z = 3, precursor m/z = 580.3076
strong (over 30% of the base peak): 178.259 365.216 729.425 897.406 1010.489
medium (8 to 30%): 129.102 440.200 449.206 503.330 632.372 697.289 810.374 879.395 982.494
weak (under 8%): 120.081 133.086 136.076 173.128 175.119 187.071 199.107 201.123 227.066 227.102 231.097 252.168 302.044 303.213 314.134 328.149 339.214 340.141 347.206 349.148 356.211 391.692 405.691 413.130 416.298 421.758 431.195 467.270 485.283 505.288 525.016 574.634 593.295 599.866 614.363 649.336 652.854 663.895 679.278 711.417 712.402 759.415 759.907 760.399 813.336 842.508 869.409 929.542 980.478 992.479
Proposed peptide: (-17.03)-QDGEQRISLPESLKR (prob. 99%)
Molecular formula: C73H123N23O26 | Share of listed intensity explained: 82% | Bonds covered: 12 of 14 | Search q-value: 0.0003 | Organism: Homo sapiens | Precursor neutral mass: 1737.901 Da | Order not shown by the fragments: Q1-D2, G3-E4
Peak assignments: 729.425 y6 | 365.216 y6^2 | 1010.489 b9 | 897.406 b8 | 503.330 y4 | 879.395 b8-H2O | 632.372 y5 | 982.494 a9 | 449.206 b8^2 | 697.289 b6 | 440.200 b8-H2O^2 | 810.374 b7 | 349.148 b6^2 | 842.508 y7 | 227.102 int PE | 175.119 y1 | 929.542 y8 | 199.107 int PE-CO | 663.895 y11^2 | 187.071 int GE | 413.130 b4 | 599.866 y10^2 | 421.758 y7^2 | 416.298 y3 | 356.211 y6-H2O^2 | 712.402 y6-NH3 | 227.066 b2 | 711.417 y6-H2O | 252.168 y4^2 | 992.479 b9-H2O | 574.634 precursor-NH3^3 | 201.123 int IS | 679.278 b6-H2O | 869.409 a8 | 303.213 y2 | 173.128 int IS-CO | 614.363 y5-H2O | 405.691 b7^2 | 485.283 int QRIS | 314.134 int PES | 340.141 b6-H2O^2

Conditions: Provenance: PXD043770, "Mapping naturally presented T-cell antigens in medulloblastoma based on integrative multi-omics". Sample source (organism): Homo sapiens. The sample: material: brain tumor tissue; clinical group: medulloblastoma; extract: HLA class II immunoprecipitation (Tü39 and L243). Measurement was carried out with no protease digestion. The spectra come from Orbitrap Fusion Lumos, and fragmentation was by HCD.